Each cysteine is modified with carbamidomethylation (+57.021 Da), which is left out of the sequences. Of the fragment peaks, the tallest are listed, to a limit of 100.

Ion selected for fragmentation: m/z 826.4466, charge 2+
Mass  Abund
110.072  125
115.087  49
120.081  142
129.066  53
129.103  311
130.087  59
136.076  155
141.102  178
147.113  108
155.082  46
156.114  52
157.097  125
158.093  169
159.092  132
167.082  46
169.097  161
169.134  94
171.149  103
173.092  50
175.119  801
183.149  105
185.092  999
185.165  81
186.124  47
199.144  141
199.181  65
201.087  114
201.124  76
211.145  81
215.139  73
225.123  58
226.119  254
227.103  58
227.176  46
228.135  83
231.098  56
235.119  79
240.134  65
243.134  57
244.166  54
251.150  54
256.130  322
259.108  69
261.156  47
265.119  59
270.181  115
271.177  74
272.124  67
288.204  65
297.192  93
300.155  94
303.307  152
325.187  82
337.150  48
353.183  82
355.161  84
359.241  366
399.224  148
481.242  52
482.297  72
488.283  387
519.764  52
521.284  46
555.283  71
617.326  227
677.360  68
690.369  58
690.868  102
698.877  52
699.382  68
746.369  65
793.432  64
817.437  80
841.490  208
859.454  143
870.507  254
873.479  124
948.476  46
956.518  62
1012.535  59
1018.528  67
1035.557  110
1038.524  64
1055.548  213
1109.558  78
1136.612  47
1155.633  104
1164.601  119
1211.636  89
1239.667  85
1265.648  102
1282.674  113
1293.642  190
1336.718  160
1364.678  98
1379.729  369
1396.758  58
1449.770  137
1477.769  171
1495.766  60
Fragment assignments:
mz,ion
175.119,y1+ +R
288.204,y2+ +L
359.241,y3+ +A
488.283,y4+ +E
617.326,y5+ +E
746.369,y6+ +E
859.454,y7+ +L
1396.758,y13+
698.877,y13++
185.092,b2+ +[+42.0106]-AA
256.130,b3+ +A
353.183,b4+ +P
481.242,b6+ +AG
793.432,b9+ +VGR
1035.557,b11+ +LE
1164.601,b12+ +E
1293.642,b13+ +E
1364.678,b14+ +A
1477.769,b15+ +L
158.093,y1-NH3+
271.177,y2-NH3+
1055.548,y9-NH3+
1211.636,y11-NH3+
1282.674,y12-NH3+
1379.729,y13-NH3+
690.369,y13-NH3++
167.082,b2-H2O+
1018.528,b11-NH3+
157.097,a2+
228.135,a3+
325.187,a4+
1136.612,a12+
1265.648,a13+
1449.770,a15+
817.437,parent-H2O++
129.066,int AG
141.102,int AP-CO
169.097,int AP
173.092,int EA-CO
201.087,int EA
215.139,int LE-CO
225.123,int LE-H2O
226.119,int PAG
240.134,int AAP
243.134,int LE
699.382,y13++ iso1
Top hit: [+42.0106]-AAAPAGVGRLEEEALR 99%
PTMs: acetylation on the N-terminus
Calculated mass: 1650.8689 Da
Share of listed intensity explained: 59%
Cleavages seen: 11 of 15
Species: Mus musculus
Neutral mass: 1650.879 Da
Residues whose order the peaks leave open: A1-A2, A5-G6, V7-R9

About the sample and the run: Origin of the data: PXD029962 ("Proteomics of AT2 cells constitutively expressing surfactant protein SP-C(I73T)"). Biological source: Mus musculus. The sample: strain: C57BL/6J; material: isolated lung alveolar type 2 cells; genotype: wild type (WT/CreERT). Digestion protease: trypsin. Instrument: Q Exactive HF (fragmentation by HCD).